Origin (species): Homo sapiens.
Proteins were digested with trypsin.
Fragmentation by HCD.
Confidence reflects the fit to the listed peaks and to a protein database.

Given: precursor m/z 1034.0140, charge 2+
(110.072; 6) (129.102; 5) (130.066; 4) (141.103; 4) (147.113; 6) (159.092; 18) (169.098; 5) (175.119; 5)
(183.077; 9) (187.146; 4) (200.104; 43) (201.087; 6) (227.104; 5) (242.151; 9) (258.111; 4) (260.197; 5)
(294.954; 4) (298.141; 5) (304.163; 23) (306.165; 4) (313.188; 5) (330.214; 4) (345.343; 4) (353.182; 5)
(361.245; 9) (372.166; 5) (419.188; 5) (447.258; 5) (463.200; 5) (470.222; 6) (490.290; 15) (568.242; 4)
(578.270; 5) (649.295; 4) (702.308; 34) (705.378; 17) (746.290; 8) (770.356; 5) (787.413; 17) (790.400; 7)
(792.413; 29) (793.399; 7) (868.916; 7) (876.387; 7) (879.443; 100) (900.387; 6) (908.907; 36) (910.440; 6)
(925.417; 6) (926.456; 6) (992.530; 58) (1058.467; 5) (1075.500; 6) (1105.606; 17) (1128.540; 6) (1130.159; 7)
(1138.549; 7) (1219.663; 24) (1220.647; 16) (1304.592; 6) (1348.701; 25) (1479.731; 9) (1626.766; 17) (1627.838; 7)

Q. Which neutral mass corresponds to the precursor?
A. (m/z − 1.00728) × 2 = 2066.013 Da.

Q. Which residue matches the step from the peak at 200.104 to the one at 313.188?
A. It works out to 113.084, which fits leucine or isoleucine (L/I) (residue mass 113.084).

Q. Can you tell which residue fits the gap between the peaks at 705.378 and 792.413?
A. gap=87.035; residue=serine (S); residue mass=87.032

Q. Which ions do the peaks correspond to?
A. 129.102 y1-H2O; 147.113 y1; 183.077 b2-NH3; 200.104 b2; 242.151 internal QL; 258.111 internal QE; 260.197 y2; 313.188 b3; 361.245 y3; 490.290 y4; 705.378 y6; 792.413 y7; 868.916 y15-H2O^2; 879.443 y8; 992.530 y9; 1058.467 b9-NH3; 1075.500 b9; 1105.606 y10; 1219.663 y11; 1348.701 y12; 1479.731 y13; 1626.766 y14

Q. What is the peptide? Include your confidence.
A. AQLQM[Oxidation]MENLISSSQETIK (very likely, 85%); else AQLQMM[Oxidation]ENLISSSQETIK (long shot, 15%)

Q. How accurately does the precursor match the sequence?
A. Calc. m/z 1034.0085, error +5.3 ppm.

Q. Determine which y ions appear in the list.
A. y1, y2, y3, y4, y6, y7, y8, y9, y10, y11, y12, y13 and y14.

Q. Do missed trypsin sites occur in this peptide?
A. No missed cleavages.

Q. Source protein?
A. Inhibitory synaptic factor 2A (INSYN2A, Q6ZSG2), residues 360 to 377.